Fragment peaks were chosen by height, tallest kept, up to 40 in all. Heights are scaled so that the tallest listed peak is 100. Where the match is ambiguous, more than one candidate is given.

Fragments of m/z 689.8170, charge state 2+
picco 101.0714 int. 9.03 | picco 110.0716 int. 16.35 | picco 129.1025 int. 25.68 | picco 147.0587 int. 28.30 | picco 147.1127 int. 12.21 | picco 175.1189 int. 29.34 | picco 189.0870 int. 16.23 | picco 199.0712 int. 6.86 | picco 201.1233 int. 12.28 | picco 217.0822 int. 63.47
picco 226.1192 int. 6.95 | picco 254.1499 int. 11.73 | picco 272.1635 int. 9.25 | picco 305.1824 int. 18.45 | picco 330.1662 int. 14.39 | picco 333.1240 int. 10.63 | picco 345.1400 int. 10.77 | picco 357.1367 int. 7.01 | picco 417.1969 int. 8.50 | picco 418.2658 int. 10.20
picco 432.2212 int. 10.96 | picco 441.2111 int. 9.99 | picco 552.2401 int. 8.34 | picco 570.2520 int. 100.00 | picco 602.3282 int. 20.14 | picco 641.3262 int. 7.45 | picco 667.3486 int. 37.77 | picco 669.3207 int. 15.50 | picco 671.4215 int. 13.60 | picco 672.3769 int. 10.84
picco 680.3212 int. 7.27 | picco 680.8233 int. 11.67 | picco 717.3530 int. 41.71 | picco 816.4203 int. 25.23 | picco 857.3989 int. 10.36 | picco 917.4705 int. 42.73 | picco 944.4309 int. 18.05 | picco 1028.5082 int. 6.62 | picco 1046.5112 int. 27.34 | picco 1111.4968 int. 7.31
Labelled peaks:
y1 +R	175.1189
y3 +QE	432.2212
y5 +AV	602.3282
y6 +D	717.3530
y7 +V	816.4203
y8 +T	917.4705
y9 +E	1046.5112
b3 +TGC[Propionamide]	333.1240
y9-H2O	1028.5082
int ETV	330.1662
imm Q	101.0714
Sequence: TGC[Propionamide]ETVDAVQER
Certainty: moderate, 75%
Other possibilities: nothing close

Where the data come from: Species sampled: Homo sapiens. Proteins were subjected to digestion with trypsin. For these measurements the instrument was Q Exactive HF and fragmentation was done by HCD.